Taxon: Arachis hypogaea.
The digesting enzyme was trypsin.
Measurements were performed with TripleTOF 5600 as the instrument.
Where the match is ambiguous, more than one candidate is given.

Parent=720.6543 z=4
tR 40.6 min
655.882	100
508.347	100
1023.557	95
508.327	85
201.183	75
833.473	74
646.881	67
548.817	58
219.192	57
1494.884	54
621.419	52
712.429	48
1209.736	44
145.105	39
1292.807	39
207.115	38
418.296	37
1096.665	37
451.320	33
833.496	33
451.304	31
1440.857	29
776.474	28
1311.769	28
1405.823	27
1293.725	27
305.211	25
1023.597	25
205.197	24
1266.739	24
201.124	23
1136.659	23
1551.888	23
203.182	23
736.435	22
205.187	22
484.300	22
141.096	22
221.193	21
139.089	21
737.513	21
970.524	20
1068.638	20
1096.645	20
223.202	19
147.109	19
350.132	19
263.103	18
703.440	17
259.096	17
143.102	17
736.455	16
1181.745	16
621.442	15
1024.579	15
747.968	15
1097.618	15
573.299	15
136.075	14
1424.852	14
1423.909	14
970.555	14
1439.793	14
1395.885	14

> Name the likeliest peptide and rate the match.
[iTRAQ8plex]-K[iTRAQ8plex]TEEITLAGNMLSFDIGK[iTRAQ8plex] (prob. 99%)

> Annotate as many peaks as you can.
y(1)+ 451.320
y(2)+ 508.347
y(3)+ 621.419
y(4)+ 736.455
y(6)+ 970.555
b(1)+ 737.513
b(3)++ 484.300
b(4)+ 1096.645
b(4)++ 548.817
b(5)+ 1209.736
b(6)++ 655.882
b(7)++ 712.429
b(8)+ 1494.884
b(9)++ 776.474
b(10)++ 833.496
b(6)-NH3+ 1293.725
b(6)-H2O++ 646.881
b(7)-H2O+ 1405.823
b(7)-H2O++ 703.440
internal SFD 350.132
tag ion 305.211

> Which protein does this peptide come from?
Leucine-rich repeat-containing N-terminal plant-type domain-containing protein (Ahy_A03g010486, A0A445DM99), residues 248 to 265 (shared; other genes: 2).